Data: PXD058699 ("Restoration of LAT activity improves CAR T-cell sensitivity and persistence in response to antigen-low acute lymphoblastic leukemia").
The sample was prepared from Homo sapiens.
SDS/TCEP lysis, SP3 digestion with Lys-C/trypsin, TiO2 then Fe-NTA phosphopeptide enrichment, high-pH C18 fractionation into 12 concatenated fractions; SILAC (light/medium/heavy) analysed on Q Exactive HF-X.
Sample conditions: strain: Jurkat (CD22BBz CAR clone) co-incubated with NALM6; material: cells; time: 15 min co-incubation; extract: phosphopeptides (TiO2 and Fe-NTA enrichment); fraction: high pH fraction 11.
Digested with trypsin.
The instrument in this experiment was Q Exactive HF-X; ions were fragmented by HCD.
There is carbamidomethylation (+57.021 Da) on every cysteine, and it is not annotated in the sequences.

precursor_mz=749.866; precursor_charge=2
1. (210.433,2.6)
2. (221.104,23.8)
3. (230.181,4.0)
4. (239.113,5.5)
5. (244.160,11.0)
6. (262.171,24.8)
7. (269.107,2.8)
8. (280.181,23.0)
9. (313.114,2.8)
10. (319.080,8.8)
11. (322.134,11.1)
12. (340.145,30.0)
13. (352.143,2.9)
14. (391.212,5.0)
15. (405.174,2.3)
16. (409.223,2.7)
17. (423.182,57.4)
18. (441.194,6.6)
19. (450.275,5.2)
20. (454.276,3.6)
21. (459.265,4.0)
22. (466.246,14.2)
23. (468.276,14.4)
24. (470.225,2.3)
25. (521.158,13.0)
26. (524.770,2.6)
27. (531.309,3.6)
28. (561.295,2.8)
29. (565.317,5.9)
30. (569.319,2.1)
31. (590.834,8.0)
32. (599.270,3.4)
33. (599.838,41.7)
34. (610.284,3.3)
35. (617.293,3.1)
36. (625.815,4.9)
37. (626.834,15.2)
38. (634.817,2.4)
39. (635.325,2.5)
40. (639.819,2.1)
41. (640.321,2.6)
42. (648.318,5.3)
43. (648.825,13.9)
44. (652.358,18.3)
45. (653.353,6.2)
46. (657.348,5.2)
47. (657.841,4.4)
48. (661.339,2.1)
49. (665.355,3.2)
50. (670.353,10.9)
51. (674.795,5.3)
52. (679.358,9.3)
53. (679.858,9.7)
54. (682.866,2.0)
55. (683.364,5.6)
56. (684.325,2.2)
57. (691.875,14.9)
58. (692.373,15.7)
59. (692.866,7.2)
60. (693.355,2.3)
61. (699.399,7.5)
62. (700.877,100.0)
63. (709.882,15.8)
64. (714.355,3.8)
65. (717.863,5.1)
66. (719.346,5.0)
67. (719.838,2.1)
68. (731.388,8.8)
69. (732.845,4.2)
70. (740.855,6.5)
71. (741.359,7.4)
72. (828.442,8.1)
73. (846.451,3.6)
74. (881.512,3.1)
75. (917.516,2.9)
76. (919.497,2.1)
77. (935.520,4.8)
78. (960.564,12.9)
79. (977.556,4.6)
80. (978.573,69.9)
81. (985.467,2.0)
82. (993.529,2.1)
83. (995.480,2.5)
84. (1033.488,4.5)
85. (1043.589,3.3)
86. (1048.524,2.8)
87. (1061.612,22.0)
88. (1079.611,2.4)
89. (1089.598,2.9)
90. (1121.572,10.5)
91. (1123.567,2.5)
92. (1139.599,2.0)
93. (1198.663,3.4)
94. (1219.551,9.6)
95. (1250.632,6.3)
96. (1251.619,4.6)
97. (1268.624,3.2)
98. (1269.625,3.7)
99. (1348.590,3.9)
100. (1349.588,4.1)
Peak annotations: y2 280.181, y3 409.223, y4 466.246, y5 565.317, y6 652.358, y8 881.512, y9 978.573, y11(2+) 648.825, y12(2+) 714.355, b3 340.145, b4 521.158, b9 1033.488, b11 1219.551, b11(2+) 610.284, b12 1348.590, b12(2+) 674.795, y2-H2O 262.171, y3-H2O 391.212, y6-NH3 635.325, y7-H2O 731.388, y9-H2O 960.564, y10-H3PO4 1061.612, y10-H3PO4(2+) 531.309, y11-H3PO4 1198.663, y11-H3PO4(2+) 599.838, y11-H2O(2+) 639.819, y11-NH3(2+) 640.321, y12-H3PO4(2+) 665.355, b3-H2O 322.134, b4-H3PO4 423.182, b9-H3PO4 935.520, b11-H3PO4 1121.572, b11-H3PO4(2+) 561.295, b12-H3PO4 1250.632, b12-H3PO4(2+) 625.815, precursor-H3PO4(2+) 700.877, precursor-H2O(2+) 740.855, precursor-NH3(2+) 741.359, internal-PK(+4.03) 230.181, internal-MH 269.107, internal-HT(+79.97) 319.080, internal-PSVGE 470.225, internal-PSVGEE 599.270, b12 isotope 1349.588
Match: AMHT(+79.97)PK(+4.03)PSVGEEK(+4.03) (confidence 0.99)
Modified residues: phosphorylation on T4, a SILAC label on K6 and a SILAC label on K13; Molecular formula: C60H92[2H]8N17O23PS; Theoretical neutral mass: 1497.7138 Da; Matched intensity: 65%; Cleavages seen: 11 of 12; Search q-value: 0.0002; Source protein: Proliferation marker protein Ki-67 (MKI67, P46013); Residues: 1295-1307; Taxon: Homo sapiens; Observed mass: 1497.717 Da; Stretches of unproven order: K6-P7